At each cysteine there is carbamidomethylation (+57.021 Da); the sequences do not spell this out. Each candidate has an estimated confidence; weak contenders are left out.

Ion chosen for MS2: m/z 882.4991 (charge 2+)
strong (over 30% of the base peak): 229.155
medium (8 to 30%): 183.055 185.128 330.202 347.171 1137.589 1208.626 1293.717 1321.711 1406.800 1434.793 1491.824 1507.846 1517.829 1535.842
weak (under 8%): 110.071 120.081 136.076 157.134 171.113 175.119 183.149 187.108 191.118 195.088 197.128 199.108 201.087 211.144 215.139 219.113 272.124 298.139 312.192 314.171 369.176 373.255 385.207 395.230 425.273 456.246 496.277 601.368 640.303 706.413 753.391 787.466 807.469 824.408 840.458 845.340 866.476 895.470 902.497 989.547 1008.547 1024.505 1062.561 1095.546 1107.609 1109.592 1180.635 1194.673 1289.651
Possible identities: {"LAEAALDRPAEALLTPL": "99%"}
Modifications: none | Chemical formula: C79H134N20O25 | Monoisotopic mass: 1762.9829 Da | Share of listed intensity explained: 71% | Bond coverage: 11 of 16 | Measured neutral mass: 1762.984 Da
Fragment ions: [(229.155, "y2"), (330.202, "y3"), (185.128, "b2"), (314.171, "b3"), (385.207, "b4"), (456.246, "b5"), (840.458, "b8"), (1008.547, "b10"), (1137.589, "b11"), (1208.626, "b12"), (1321.711, "b13"), (1434.793, "b14"), (1535.842, "b15"), (211.144, "y2-H2O"), (312.192, "y3-H2O"), (425.273, "y4-H2O"), (1517.829, "b15-H2O"), (157.134, "a2"), (1109.592, "a11"), (1180.635, "a12"), (1293.717, "a13"), (1406.800, "a14"), (1507.846, "a15"), (171.113, "int. TP-CO"), (197.128, "int. LT-H2O"), (199.108, "int. TP"), (201.087, "int. AE"), (215.139, "int. LT"), (272.124, "int. AEA"), (298.139, "int. PAE"), (369.176, "int. PAEA")]

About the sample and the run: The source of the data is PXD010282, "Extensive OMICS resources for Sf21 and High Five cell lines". The study's record names Spodoptera frugiperda and Trichoplusia ni. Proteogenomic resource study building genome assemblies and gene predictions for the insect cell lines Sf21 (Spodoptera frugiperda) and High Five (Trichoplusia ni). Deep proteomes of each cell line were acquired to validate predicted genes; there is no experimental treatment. The sample: strain: Sf21; material: cells; extract: tryptic peptides, high pH reversed-phase prefractionated; method: MaxQuant Andromeda peak list, HCD FTMS. Digestion protease: trypsin. Fragment peaks have been charge-reduced to 1+ wherever their charge could be determined.